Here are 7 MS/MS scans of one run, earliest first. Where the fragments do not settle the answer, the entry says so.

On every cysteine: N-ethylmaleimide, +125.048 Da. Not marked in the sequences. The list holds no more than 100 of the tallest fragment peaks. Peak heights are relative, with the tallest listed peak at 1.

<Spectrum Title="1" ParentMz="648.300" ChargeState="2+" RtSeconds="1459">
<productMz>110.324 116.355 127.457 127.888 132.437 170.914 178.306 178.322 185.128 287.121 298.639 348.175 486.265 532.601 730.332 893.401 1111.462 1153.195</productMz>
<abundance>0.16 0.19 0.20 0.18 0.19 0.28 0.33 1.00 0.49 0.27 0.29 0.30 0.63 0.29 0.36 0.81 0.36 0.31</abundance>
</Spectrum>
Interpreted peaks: {"486.27": "y4", "730.33": "y6", "893.40": "y7", "1111.46": "y9", "185.13": "b2"}
Interpretation: LAAM(+15.99)YDEPNQK (90%)
Elemental formula: C55H86N14O20S
Backbone bonds with an ion: 4 of 10
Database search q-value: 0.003

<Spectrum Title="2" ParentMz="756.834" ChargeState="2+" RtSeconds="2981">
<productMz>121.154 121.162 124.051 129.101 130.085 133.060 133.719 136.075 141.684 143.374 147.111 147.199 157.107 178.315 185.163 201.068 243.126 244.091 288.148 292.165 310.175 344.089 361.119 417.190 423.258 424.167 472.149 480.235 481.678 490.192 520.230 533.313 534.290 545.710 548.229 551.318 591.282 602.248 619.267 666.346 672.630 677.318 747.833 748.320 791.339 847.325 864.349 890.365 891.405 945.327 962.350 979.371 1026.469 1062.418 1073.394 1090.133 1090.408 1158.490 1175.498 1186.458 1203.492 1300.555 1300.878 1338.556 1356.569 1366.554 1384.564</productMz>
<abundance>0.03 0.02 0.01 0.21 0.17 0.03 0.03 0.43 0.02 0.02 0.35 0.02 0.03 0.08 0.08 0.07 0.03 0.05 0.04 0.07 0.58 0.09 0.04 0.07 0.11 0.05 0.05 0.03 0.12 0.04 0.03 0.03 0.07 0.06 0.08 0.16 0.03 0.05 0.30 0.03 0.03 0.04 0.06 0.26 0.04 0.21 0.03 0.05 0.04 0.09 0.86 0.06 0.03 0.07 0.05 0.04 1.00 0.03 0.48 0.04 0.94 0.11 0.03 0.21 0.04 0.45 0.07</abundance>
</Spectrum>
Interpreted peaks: {"147.11": "y1", "310.18": "y2", "423.26": "y3", "551.32": "y4", "666.35": "y5", "1356.57": "y10", "288.15": "b2", "417.19": "b3", "548.23": "b4", "619.27": "b5", "847.33": "b6", "424.17": "b6(2+)", "962.35": "b7", "481.68": "b7(2+)", "1090.41": "b8", "545.71": "b8(2+)", "1203.49": "b9", "602.25": "b9(2+)", "1366.55": "b10", "129.10": "y1-18", "130.09": "y1-17", "292.17": "y2-18", "534.29": "y4-17", "1338.56": "y10-18", "945.33": "b7-17", "1186.46": "b9-17", "1062.42": "a8", "1175.50": "a9", "747.83": "parent-18(2+)", "748.32": "parent-17(2+)", "244.09": "int DQ", "344.09": "int CD", "472.15": "int CDQ", "136.08": "imm. Y"}
Interpretation: RMEMACDQLYK (99%)
Elemental formula: C63H101N17O20S3
Backbone bonds with an ion: 10 of 10
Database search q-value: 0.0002

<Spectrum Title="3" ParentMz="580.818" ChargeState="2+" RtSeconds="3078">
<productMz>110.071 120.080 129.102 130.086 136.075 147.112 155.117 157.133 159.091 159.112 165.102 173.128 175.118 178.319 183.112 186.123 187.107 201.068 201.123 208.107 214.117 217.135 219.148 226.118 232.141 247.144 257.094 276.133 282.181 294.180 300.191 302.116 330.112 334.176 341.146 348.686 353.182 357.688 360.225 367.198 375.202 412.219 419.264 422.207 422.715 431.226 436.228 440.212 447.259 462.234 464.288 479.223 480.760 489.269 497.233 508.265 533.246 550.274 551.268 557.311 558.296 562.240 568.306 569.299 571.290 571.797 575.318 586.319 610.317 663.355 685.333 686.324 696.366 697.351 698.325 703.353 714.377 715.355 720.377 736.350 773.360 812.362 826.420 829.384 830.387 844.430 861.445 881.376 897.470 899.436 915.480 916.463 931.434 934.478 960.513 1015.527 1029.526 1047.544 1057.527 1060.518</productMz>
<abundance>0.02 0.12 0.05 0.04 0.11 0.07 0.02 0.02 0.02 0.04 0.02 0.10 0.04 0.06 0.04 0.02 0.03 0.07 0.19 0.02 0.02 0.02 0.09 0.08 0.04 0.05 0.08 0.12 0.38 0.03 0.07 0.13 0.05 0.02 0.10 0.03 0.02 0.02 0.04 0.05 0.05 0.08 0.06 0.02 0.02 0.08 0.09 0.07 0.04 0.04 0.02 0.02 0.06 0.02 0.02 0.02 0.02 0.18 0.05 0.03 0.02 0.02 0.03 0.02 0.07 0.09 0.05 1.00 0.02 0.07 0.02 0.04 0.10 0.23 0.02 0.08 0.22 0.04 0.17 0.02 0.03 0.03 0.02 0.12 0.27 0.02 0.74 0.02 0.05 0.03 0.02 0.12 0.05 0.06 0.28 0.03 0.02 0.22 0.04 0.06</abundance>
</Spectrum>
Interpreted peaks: {"147.11": "y1", "360.23": "y3", "489.27": "y4", "586.32": "y5", "714.38": "y6", "357.69": "y6(2+)", "861.45": "y7", "431.23": "y7(2+)", "960.51": "y8", "480.76": "y8(2+)", "1047.54": "y9", "201.12": "b2", "300.19": "b3", "447.26": "b4", "575.32": "b5", "129.10": "y1-18", "130.09": "y1-17", "568.31": "y5-18", "696.37": "y6-18", "697.35": "y6-17", "348.69": "y6-18(2+)", "422.72": "y7-17(2+)", "1029.53": "y9-18", "183.11": "b2-18", "282.18": "b3-18", "557.31": "b5-18", "558.30": "b5-17", "173.13": "a2", "419.26": "a4", "159.11": "int SV-28", "186.12": "int NV-28", "187.11": "int SV", "214.12": "int NV", "219.15": "int VF-28", "226.12": "int QP", "247.14": "int VF", "276.13": "int FQ", "334.18": "int SVF", "341.15": "int PEN", "375.20": "int VFQ", "440.21": "int PENV", "462.23": "int SVFQ", "120.08": "imm. F"}
Interpretation: LSVFQPENVK (99%)
Elemental formula: C53H85N13O16
Backbone bonds with an ion: 8 of 9
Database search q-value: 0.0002

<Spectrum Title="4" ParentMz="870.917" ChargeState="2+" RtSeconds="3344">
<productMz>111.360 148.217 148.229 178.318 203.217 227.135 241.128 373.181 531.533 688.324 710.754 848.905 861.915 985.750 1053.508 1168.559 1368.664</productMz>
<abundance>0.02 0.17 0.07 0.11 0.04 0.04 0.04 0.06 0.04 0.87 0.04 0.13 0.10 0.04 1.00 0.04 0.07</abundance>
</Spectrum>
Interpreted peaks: {"1053.51": "y11", "1368.66": "y14", "373.18": "b3", "688.32": "b6", "241.13": "b2-17", "861.92": "parent-18(2+)"}
Interpretation: TRDSLDPSAAFGGGSFR (60%)

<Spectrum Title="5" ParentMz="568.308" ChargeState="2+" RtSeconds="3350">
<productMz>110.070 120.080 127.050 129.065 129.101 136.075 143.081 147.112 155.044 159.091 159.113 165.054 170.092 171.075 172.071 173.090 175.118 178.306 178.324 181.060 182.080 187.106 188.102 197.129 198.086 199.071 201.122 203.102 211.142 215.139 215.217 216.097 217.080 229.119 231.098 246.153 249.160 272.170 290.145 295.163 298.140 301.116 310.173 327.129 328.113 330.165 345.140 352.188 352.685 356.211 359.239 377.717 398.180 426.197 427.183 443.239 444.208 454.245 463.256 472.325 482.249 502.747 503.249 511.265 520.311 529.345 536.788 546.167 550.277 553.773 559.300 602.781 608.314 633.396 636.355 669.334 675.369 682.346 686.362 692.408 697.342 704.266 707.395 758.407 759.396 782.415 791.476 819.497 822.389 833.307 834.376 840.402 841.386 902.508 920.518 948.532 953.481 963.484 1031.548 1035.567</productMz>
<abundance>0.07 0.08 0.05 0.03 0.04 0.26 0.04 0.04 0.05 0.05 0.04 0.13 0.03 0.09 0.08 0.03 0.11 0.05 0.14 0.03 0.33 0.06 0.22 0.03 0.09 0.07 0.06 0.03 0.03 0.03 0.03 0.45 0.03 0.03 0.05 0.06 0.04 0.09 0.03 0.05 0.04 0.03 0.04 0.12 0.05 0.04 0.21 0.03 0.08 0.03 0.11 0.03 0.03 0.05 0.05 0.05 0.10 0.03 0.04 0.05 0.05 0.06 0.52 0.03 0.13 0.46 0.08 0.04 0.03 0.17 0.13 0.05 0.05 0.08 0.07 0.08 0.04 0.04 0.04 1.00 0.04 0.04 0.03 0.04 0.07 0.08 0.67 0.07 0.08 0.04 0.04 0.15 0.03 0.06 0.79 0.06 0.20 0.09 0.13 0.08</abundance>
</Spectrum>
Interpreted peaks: {"175.12": "y1", "246.15": "y2", "359.24": "y3", "472.33": "y4", "529.35": "y5", "692.41": "y6", "791.48": "y7", "920.52": "y8", "216.10": "b2", "345.14": "b3", "444.21": "b4", "902.51": "y8-18", "198.09": "b2-18", "199.07": "b2-17", "327.13": "b3-18", "328.11": "b3-17", "426.20": "b4-18", "427.18": "b4-17", "188.10": "a2", "559.30": "parent-18(2+)", "201.12": "int EV-28", "203.10": "int TE-28", "229.12": "int EV", "231.10": "int TE", "330.17": "int TEV", "136.08": "imm. Y"}
Interpretation: NTEVYGLLAR (99%)
Elemental formula: C50H82N14O16
Backbone bonds with an ion: 8 of 9
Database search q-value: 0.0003

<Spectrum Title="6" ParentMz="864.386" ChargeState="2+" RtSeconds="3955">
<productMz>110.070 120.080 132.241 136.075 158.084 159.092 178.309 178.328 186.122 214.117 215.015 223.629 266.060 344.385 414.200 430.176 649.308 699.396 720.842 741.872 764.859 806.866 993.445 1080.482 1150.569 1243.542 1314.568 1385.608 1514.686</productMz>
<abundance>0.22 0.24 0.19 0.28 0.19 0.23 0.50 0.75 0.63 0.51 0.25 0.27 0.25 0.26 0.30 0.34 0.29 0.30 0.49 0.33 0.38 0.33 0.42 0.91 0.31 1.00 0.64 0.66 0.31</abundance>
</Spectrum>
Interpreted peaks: {"993.45": "y7", "1080.48": "y8", "1243.54": "y9", "1314.57": "y10", "1385.61": "y11", "1514.69": "y12", "214.12": "b2", "414.20": "b4", "186.12": "a2", "120.08": "imm. F", "136.08": "imm. Y"}
Interpretation: NVEAAYSSDCFQLR (90%)
Elemental formula: C74H110N20O26S
Backbone bonds with an ion: 6 of 13
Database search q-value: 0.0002

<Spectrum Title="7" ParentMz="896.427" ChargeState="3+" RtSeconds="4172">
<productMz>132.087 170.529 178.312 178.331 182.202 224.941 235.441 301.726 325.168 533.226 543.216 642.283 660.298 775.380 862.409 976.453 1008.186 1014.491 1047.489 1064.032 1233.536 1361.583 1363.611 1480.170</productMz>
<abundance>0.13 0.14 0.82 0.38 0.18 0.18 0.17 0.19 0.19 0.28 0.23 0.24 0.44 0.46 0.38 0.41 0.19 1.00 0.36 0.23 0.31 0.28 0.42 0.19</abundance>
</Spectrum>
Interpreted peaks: {"775.38": "y6", "862.41": "y7", "976.45": "y8", "1047.49": "y9", "1233.54": "y11", "1014.49": "y20(2+)", "1064.03": "y21(2+)", "660.30": "b6", "543.22": "b5-18", "642.28": "b6-18"}
Interpretation: SETGWVPSVIGGGVQADANSPEM(+15.99)VQR (90%)
Elemental formula: C113H179N33O41S
Backbone bonds with an ion: 7 of 25
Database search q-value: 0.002

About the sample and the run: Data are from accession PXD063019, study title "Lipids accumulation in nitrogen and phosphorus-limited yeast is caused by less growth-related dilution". Species listed for the study: Yarrowia lipolytica and Rhodotorula toruloides. Sample conditions: strain: IFO0880; material: cells; method: label-free data-dependent acquisition, Orbitrap Fusion Lumos. The digest was prepared with trypsin. Fragmentation was carried out by HCD.